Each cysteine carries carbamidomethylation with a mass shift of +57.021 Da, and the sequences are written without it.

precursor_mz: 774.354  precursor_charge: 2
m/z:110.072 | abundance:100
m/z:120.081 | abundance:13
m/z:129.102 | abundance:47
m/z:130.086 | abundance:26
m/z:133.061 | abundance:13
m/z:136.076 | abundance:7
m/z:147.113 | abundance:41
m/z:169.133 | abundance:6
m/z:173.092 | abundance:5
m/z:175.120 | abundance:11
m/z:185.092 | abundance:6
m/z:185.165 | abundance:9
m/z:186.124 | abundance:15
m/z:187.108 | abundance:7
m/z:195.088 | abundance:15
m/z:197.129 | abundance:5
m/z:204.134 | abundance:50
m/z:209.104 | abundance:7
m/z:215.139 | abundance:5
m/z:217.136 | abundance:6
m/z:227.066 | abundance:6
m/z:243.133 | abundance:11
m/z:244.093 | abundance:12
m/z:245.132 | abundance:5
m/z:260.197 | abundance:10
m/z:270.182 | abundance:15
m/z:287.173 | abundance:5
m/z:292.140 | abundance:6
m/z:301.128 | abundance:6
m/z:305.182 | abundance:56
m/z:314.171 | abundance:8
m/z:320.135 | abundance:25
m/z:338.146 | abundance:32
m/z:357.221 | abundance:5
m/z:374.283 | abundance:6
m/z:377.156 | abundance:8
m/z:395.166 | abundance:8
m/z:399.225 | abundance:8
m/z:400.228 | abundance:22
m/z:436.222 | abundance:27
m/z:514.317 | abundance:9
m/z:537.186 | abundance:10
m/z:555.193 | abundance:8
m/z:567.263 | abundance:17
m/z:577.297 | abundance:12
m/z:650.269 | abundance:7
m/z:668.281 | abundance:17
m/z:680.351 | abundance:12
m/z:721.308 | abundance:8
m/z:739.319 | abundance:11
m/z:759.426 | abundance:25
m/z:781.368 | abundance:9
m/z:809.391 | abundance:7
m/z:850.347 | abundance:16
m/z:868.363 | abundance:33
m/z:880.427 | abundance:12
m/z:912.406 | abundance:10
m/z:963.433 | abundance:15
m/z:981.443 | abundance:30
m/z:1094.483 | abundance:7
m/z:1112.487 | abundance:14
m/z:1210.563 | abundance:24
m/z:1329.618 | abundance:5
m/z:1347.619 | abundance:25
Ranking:
  EAHGCLAELMMTGK [0.99]
Mods: only the fixed ones
Formula: C63H106N18O21S3
Theoretical neutral mass: 1546.6942 Da
Matched intensity: 77%
Backbone bonds with an ion: 12 of 13
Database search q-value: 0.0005
Order taken from the database: E1-A2
Labelled peaks: [(110.072, "Imm-H"), (129.102, "y_1-H2O"), (130.086, "y_1-NH3"), (147.113, "y_1"), (173.092, "a_2"), (186.124, "y_2-H2O"), (187.108, "y_2-NH3"), (195.088, "internal-HG"), (204.134, "y_2"), (209.104, "internal-AH"), (215.139, "internal-EL-CO"), (217.136, "internal-LM-CO"), (243.133, "internal-EL"), (245.132, "internal-LM"), (287.173, "y_3-H2O"), (305.182, "y_3"), (314.171, "internal-LAE"), (320.135, "b_3-H2O"), (338.146, "b_3"), (377.156, "b_4-H2O"), (395.166, "b_4"), (436.222, "y_4"), (537.186, "b_5-H2O"), (555.193, "b_5"), (567.263, "y_5"), (650.269, "b_6-H2O"), (668.281, "b_6"), (680.351, "y_6"), (721.308, "b_7-H2O"), (739.319, "b_7"), (809.391, "y_7"), (850.347, "b_8-H2O"), (868.363, "b_8"), (880.427, "y_8"), (963.433, "b_9-H2O"), (981.443, "b_9"), (1094.483, "b_10-H2O"), (1112.487, "b_10"), (1210.563, "y_11"), (1329.618, "y_12-H2O"), (1347.619, "y_12")]

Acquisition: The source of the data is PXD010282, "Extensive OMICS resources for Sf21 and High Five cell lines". The study's record names Spodoptera frugiperda and Trichoplusia ni. Sample details: strain: Sf21; material: cells; extract: tryptic peptides, high pH reversed-phase prefractionated; method: MaxQuant Andromeda peak list, HCD FTMS. The digesting enzyme was trypsin. The software merged each recognised isotope cluster into one peak at charge 1.